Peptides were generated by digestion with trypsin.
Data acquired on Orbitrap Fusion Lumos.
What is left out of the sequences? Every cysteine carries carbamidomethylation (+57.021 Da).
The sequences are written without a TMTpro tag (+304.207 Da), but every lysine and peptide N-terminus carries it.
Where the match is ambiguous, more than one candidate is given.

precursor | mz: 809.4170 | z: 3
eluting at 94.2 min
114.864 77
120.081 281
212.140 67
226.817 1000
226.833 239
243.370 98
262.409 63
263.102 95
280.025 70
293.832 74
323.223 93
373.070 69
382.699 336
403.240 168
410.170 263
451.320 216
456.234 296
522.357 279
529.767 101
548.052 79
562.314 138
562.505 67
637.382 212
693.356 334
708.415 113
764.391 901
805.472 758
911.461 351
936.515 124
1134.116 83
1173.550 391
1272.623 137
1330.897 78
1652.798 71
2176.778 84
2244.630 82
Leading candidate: EGAMAFFDVFAMPADAK (confidence 0.99)
PTMs: only the fixed ones
Bond coverage: 12 of 16
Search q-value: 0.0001
Annotated peaks: Imm-F at 120.081, internal FD at 263.102, y5^2 at 403.240, internal FFD at 410.170, y1 at 451.320, y2 at 522.357, b3 at 562.314, y3 at 637.382, b4 at 693.356, y4 at 708.415, b5 at 764.391, y5 at 805.472, b6 at 911.461, y6 at 936.515, b8 at 1173.550, b9 at 1272.623